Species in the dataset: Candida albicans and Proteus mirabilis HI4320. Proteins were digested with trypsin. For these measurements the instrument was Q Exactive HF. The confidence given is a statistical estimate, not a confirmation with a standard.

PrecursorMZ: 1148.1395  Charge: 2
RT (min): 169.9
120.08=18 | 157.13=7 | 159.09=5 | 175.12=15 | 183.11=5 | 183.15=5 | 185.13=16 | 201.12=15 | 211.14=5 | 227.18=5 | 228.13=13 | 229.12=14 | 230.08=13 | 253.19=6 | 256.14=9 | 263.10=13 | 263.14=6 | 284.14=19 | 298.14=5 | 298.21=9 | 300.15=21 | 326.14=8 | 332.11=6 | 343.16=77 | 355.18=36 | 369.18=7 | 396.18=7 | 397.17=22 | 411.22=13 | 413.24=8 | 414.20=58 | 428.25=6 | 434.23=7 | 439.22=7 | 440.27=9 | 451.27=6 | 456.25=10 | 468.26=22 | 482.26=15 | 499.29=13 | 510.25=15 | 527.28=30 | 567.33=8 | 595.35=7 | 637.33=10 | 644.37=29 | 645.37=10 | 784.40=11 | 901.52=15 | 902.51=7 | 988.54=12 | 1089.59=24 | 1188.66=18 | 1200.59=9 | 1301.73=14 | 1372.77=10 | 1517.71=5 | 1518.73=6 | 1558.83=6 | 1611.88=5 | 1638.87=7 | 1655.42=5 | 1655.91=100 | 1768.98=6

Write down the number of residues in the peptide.
Residues: 22.

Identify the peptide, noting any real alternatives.
LNDLAIPWAIVTSGTVPIASTR - 0.99

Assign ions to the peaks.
{"internal LA-CO": 157.13, "immonium W": 159.09, "y1": 175.12, "internal VT-H2O": 183.11, "internal IP-CO": 183.15, "internal LA": 185.13, "internal VT": 201.12, "internal IP": 211.14, "b2": 228.13, "internal DL": 229.12, "internal ND": 230.08, "internal PW-CO": 256.14, "internal PW": 284.14, "internal LAI": 298.21, "internal DLA": 300.15, "b3-NH3": 326.14, "b3": 343.16, "internal PWA": 355.18, "internal DLAI": 413.24, "internal NDLA": 414.20, "a4": 428.25, "y4": 434.23, "b4-NH3": 439.22, "b4": 456.25, "internal AIPW": 468.26, "a5": 499.29, "b5-NH3": 510.25, "b5": 527.28, "internal PWAIV": 567.33, "y6": 644.37, "y9": 901.52, "y10": 988.54, "y11": 1089.59, "y12": 1188.66, "y13": 1301.73, "y14": 1372.77, "y15": 1558.83, "y16-NH3": 1638.87, "y16": 1655.91, "y17": 1768.98}

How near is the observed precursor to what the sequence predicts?
The error is +0.4 ppm, given a calculated m/z of 1148.1390.

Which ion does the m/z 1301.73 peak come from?
m/z 1301.73: y13, the last 13 residues (IVTSGTVPIASTR), charge 1+.